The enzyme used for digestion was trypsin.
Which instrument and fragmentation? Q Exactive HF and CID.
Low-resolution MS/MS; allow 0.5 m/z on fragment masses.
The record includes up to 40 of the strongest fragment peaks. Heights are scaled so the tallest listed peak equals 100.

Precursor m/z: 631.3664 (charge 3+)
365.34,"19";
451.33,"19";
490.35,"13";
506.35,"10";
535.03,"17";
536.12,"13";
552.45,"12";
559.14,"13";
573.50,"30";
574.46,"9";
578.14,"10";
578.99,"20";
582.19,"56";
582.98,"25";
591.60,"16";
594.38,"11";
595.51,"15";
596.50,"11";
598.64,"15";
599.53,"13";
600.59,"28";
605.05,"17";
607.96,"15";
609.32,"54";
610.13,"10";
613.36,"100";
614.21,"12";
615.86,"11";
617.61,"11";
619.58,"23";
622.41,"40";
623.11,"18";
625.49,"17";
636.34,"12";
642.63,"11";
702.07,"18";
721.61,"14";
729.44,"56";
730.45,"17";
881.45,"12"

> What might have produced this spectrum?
{"GK[+304.2071]PAAPGGAGNTGTK[+304.2071]": 0.99}

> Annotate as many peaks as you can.
365.34 is b5++ | 451.33 is y1 | 490.35 is b2 | 506.35 is b9++ | 535.03 is b10++ | 552.45 is y2 | 573.50 is y10-H2O++ | 582.19 is y10++ | 609.32 is y3 | 610.13 is y3 isotope | 625.49 is precursor-H2O+++ | 642.63 is b12++ | 702.07 is y13++ | 721.61 is b14++ | 729.44 is b5 | 730.45 is b5 isotope | 881.45 is y6

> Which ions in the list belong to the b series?
b2, b5, b9, b10, b12 and b14.

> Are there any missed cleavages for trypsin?
Zero missed sites.